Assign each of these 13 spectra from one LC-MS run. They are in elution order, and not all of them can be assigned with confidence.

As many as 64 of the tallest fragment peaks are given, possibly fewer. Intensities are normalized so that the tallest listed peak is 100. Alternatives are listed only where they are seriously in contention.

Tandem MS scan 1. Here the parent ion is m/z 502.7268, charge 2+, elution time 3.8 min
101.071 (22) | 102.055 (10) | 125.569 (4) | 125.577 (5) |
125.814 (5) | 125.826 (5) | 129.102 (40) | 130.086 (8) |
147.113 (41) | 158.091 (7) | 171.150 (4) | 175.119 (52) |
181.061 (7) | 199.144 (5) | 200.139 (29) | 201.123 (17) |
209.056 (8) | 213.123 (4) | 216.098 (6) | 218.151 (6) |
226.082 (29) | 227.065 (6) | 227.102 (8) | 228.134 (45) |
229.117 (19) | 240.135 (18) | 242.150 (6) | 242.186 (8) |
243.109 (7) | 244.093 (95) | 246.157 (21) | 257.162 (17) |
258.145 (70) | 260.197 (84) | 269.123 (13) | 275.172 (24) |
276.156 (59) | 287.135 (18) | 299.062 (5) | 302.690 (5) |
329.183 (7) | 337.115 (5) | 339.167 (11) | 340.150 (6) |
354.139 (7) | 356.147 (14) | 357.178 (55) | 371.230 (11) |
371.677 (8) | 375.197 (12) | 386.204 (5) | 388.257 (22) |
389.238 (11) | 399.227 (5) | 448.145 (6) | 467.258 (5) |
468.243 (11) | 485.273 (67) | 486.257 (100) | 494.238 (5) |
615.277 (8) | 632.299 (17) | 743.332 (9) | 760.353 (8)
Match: no reliable match

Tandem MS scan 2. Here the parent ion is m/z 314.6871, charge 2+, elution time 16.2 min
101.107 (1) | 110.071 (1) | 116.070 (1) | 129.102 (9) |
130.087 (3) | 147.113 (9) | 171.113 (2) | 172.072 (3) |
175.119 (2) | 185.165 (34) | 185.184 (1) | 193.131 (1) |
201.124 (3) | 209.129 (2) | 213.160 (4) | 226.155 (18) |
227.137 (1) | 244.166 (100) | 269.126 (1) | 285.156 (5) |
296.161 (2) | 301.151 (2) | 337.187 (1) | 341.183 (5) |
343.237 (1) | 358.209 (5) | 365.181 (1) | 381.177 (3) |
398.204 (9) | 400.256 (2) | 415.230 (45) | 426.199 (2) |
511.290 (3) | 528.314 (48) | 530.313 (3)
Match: none found

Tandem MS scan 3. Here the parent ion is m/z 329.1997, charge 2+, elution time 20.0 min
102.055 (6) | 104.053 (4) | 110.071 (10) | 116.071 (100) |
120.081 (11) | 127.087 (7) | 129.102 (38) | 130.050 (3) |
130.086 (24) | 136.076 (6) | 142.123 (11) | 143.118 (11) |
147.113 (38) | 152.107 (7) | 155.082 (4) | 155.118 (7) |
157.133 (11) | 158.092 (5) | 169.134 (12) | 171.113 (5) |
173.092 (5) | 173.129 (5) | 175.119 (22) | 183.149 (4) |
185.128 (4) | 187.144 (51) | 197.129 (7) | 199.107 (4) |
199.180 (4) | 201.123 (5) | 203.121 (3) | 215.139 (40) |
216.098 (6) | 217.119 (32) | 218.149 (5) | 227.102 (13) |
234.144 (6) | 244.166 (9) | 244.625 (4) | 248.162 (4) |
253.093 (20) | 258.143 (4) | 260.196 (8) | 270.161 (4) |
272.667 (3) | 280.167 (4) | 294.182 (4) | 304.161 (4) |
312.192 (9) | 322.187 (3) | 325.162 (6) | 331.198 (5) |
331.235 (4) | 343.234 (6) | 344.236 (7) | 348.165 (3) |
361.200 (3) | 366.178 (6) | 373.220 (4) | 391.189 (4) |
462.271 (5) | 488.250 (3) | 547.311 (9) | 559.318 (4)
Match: unknown

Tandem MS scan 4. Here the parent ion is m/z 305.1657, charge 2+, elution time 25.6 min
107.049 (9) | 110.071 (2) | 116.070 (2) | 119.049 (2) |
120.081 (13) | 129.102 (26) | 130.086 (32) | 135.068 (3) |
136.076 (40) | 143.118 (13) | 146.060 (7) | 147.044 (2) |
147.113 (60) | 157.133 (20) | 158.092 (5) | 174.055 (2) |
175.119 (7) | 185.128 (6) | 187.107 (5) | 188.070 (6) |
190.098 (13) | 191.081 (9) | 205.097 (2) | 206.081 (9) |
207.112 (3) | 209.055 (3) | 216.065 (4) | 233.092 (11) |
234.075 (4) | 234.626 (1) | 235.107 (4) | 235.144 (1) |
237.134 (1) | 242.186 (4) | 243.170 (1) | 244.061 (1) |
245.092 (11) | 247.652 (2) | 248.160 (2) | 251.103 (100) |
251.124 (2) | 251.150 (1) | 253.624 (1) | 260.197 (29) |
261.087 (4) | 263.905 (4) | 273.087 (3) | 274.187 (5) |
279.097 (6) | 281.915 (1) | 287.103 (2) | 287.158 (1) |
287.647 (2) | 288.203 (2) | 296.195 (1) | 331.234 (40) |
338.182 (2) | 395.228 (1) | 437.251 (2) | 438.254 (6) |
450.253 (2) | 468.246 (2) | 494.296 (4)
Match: none found

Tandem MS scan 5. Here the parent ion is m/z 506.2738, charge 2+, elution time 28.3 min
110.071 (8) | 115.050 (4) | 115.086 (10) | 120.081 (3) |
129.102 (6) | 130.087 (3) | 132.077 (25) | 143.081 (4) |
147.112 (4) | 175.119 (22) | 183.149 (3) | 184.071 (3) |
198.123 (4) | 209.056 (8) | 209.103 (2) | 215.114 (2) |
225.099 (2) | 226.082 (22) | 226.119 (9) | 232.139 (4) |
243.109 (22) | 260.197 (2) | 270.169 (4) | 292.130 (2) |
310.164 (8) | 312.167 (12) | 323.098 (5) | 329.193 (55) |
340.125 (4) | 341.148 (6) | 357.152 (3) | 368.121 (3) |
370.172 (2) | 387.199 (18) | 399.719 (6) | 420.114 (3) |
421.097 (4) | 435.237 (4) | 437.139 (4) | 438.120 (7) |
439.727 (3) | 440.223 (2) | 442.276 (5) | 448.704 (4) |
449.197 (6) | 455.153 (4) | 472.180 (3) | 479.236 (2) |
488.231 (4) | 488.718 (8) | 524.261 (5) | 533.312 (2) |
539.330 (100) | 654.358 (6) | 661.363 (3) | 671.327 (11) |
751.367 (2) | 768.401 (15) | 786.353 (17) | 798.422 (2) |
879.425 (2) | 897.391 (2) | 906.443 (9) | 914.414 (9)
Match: AAAHQLC[Carbamidomethyl]LK
Reliability: 90%
Not ruled out: none
Peak assignments: a2 115.086 | immonium H 110.071 | y1-18 129.102 | y6^2+ 399.719 | y1 147.112 | b2 143.081 | y7^2+ 435.237 | y1-17 130.087 | y5 661.363 | y2 260.197 | y6 798.422 | y4 533.312 | b5 479.236
Probably mixed in: NQNDPLPGR, 2+, precursor 505.75. Ions: y1 175.119 | y2 232.139 | b2 243.109 | y3 329.193 | b3 357.152 | y4 442.276 | b4 472.180 | y5 539.330 | y6 654.358 | y7 768.401

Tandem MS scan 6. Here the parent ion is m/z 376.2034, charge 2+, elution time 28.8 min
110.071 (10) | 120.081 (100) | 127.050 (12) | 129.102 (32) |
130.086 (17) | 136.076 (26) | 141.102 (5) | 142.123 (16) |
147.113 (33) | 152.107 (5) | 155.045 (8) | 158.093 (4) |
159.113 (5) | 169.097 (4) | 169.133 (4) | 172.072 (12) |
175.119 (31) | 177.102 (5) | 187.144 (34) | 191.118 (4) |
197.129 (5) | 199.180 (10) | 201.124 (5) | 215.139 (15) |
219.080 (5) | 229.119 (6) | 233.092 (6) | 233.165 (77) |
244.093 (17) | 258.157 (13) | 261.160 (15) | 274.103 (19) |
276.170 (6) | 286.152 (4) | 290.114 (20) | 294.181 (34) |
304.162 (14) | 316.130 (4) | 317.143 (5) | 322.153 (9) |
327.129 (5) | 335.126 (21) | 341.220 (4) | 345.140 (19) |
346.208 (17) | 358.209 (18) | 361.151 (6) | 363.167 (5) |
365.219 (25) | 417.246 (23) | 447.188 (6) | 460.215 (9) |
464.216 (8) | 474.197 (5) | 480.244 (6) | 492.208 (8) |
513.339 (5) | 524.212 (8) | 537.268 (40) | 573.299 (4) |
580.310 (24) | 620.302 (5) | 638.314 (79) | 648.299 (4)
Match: ITGDAFK
Reliability: 95%
Not ruled out: none
Peak assignments: immonium F 120.081 | y6 638.314 | y5 537.268 | a2 187.144 | y2 294.181 | y1 147.113 | y1-18 129.102 | y3 365.219 | int(TGD) 274.103 | int(TGDA) 345.140 | y1-17 130.086 | int(GDA) 244.093 | b2 215.139 | y4 480.244 | y2-18 276.170 | b2-18 197.129 | y6-18 620.302

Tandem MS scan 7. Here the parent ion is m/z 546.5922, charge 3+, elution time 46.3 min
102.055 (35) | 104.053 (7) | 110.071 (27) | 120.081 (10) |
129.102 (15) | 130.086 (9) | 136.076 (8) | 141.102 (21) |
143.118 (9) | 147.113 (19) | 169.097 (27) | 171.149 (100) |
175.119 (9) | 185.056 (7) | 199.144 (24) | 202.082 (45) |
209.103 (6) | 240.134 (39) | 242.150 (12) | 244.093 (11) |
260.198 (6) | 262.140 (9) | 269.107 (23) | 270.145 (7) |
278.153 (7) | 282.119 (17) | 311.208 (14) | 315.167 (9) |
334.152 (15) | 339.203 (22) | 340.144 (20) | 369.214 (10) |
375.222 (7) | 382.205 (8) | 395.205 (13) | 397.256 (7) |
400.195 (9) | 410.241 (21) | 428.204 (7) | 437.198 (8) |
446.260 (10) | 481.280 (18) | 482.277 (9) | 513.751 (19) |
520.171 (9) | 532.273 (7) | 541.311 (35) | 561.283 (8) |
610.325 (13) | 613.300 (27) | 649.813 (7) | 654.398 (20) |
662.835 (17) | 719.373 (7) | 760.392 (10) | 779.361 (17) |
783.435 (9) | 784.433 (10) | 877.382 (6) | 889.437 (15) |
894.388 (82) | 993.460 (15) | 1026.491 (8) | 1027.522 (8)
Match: MHAPPINM[Oxidation]ESVHMK
Reliability: 90%
Not ruled out: none
Peak assignments: immonium E 102.055 | immonium H 110.071 | b2 269.107 | b3 340.144 | y1 147.113 | y1-18 129.102 | y1-17 130.086 | b6-18^2+ 315.167 | b4 437.198 | immonium M 104.053 | y11^2+ 649.813 | y2 278.153 | y7 877.382
Probably mixed in: VVDSMDALDK, 2+, precursor 546.77. Ions: b2 199.144 | y2 262.140 | y3 375.222 | y4 446.260 | y7 779.361 | y8 894.388 | y9 993.460

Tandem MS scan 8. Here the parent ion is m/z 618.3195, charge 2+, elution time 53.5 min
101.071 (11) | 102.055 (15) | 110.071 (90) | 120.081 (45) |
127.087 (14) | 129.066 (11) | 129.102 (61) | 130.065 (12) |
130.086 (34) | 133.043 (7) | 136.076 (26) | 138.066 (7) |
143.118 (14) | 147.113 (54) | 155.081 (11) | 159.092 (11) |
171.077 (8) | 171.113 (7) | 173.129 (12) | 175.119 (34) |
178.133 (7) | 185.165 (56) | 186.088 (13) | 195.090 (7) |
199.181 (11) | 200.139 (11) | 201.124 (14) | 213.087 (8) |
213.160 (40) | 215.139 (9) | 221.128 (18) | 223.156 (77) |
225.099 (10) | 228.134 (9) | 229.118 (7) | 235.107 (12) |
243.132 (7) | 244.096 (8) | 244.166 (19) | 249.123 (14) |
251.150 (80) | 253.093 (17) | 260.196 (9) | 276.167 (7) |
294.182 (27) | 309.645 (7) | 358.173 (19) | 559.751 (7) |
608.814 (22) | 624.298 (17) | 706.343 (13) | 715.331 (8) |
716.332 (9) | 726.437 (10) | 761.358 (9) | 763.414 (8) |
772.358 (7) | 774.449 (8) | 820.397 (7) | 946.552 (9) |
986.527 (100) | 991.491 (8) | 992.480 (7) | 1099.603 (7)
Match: none found

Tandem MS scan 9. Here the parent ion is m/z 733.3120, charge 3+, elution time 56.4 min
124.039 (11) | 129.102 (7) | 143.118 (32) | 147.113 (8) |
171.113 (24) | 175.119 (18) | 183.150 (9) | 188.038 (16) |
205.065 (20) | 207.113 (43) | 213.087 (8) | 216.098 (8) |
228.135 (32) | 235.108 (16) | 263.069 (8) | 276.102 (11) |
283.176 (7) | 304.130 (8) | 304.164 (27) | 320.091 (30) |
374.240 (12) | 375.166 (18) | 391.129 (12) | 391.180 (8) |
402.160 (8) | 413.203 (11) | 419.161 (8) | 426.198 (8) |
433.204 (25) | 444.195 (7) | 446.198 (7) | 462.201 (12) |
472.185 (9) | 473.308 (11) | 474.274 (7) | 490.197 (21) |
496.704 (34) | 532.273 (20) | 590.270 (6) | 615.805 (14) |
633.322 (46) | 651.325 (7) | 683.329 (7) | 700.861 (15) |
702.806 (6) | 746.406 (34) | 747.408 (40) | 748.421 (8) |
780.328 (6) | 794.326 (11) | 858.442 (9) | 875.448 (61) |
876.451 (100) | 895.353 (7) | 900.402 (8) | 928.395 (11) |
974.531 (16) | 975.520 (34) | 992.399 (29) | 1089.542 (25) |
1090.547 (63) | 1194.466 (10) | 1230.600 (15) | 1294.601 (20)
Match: SFSASQADPLSDPDQM[Oxidation]NEDK
Reliability: 90%
Not ruled out: none
Peak assignments: a2 207.113 | y8^2+ 496.704 | y8 992.399 | b4-18 375.166 | b2 235.108 | b5-18 462.201 | b8 794.326 | y10 1194.466 | y1 147.113 | y3 391.180 | b3-18 304.130 | y1-18 129.102 | y7 895.353 | y6 780.328 | y12^2+ 702.806
Probably mixed in: VAGM[Oxidation]DVELTVEER, 2+, precursor 732.36. Ions: b2 171.113 | y1 175.119 | b3 228.135 | y2 304.164 | y3 433.204 | b5 490.197 | y4 532.273 | y5 633.322 | y6 746.406 | y7 875.448 | y9 1089.542

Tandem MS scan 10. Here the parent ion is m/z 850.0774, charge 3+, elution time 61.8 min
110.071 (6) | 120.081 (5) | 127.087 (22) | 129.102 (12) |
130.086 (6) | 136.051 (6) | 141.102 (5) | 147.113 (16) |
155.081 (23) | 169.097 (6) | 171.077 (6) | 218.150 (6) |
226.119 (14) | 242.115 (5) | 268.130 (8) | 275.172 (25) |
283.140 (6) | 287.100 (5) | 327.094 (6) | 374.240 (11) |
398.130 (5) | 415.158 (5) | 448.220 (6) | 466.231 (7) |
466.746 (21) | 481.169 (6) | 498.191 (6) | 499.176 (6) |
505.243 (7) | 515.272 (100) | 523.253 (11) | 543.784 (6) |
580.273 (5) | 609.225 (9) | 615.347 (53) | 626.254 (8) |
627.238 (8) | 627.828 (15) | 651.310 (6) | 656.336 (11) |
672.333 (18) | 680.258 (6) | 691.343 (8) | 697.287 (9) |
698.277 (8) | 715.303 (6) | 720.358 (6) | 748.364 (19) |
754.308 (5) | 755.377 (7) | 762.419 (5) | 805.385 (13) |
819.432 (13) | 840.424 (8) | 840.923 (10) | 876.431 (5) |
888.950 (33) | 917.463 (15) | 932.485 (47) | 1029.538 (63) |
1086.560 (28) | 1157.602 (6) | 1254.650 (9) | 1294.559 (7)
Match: unidentified

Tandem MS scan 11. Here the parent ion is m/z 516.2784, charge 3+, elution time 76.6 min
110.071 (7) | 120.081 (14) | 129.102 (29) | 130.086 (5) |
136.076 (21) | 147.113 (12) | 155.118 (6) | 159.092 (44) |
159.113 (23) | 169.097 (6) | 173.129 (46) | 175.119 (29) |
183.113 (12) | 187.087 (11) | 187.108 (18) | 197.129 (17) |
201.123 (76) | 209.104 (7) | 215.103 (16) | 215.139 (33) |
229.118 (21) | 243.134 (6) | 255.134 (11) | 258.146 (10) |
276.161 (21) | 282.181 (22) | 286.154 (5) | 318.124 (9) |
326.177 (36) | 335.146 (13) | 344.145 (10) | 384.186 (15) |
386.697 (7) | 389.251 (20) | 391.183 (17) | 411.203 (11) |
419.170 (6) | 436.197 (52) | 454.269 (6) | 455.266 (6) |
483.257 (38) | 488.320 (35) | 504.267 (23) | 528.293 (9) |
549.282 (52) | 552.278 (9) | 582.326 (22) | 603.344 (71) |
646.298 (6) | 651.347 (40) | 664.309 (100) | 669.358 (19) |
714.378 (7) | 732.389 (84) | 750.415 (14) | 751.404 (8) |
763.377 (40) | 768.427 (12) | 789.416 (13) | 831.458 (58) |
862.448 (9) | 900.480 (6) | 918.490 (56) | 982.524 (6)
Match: unknown
Several fragments fit a peptide of similar m/z: LSVEDVLTR, 2+, precursor 516.29. Ions: y1 175.119 | b2 201.123 | y3 389.251 | y4 488.320 | y5 603.344 | y6 732.389 | y7 831.458 | y8 918.490

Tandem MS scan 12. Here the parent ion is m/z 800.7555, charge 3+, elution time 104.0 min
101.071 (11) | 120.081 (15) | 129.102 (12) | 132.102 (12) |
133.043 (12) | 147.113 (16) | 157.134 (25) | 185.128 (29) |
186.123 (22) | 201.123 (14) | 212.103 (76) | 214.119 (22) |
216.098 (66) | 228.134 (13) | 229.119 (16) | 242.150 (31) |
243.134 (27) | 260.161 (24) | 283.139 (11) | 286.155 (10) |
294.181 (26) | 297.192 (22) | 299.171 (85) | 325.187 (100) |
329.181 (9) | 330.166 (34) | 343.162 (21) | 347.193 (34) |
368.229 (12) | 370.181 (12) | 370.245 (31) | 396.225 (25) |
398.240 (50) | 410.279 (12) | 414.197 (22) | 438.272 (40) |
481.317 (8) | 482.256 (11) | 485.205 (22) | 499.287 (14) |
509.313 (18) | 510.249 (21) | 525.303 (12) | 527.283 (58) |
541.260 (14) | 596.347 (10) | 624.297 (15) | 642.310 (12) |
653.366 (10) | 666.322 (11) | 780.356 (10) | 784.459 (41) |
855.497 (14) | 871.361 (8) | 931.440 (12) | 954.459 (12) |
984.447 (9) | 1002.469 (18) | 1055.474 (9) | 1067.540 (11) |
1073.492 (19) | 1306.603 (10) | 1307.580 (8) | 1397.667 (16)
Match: no peptide assigned

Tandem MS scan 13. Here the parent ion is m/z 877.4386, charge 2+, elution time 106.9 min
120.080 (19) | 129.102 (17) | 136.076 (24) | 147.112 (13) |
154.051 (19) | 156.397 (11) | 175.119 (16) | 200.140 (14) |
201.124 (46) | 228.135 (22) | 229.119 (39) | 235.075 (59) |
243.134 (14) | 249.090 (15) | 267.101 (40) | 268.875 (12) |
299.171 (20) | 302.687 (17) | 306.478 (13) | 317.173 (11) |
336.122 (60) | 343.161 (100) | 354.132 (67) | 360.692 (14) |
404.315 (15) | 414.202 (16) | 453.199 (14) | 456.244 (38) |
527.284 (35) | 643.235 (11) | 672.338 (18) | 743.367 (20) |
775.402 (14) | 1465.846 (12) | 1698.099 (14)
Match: DINLASFIEQVAVSM[Oxidation]T
Reliability: 90%
Not ruled out: none
Peak assignments: b3 343.161 | y3 354.132 | y3-18 336.122 | int(SM[Oxidation]) 235.075 | a2 201.124 | y2 267.101 | b2 229.119 | b4 456.244 | b5 527.284 | int(IN) 228.135 | int(NLA) 299.171 | b7-18 743.367 | immonium F 120.080 | y2-18 249.090 | int(IE) 243.134 | int(IN-28) 200.140 | y4 453.199

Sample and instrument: Species in the dataset: Homo sapiens and Mus musculus. Conditions of this sample: material: pancreatic islets. Proteolysis: trypsin. Mass spectrometer: Q Exactive. Fragmentation method: HCD.